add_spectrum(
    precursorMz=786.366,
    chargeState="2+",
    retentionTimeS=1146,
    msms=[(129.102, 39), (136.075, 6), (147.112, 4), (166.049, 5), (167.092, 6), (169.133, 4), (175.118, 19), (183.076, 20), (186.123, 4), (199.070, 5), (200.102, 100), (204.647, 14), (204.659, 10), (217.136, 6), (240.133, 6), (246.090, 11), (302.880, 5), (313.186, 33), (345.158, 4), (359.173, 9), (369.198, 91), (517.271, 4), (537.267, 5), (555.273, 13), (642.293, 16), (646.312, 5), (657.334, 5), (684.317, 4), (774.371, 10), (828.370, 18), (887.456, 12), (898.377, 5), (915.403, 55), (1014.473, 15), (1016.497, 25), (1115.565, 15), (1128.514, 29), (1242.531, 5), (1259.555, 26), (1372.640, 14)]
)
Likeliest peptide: AQIMNVSWSADH[Carbamidomethyl]R - moderate, 75%
What each peak is: y_1+ = 175.118 | y_2+ = 369.198 | y_5+ = 642.293 | y_6+ = 828.370 | y_7+ = 915.403 | y_8+ = 1014.473 | y_9+ = 1128.514 | y_10+ = 1259.555 | y_11+ = 1372.640 | b_2+ = 200.102 | b_3+ = 313.186 | b_6+ = 657.334 | y_7-NH3+ = 898.377 | y_10-NH3+ = 1242.531 | b_2-NH3+ = 183.076 | MN internal = 246.090 | MNV internal = 345.158 | IMN internal = 359.173

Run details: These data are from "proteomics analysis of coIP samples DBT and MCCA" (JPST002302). Species of origin: Mus musculus. Peptides were generated by digestion with trypsin. Fragmentation by HCD; spectra measured on Q Exactive.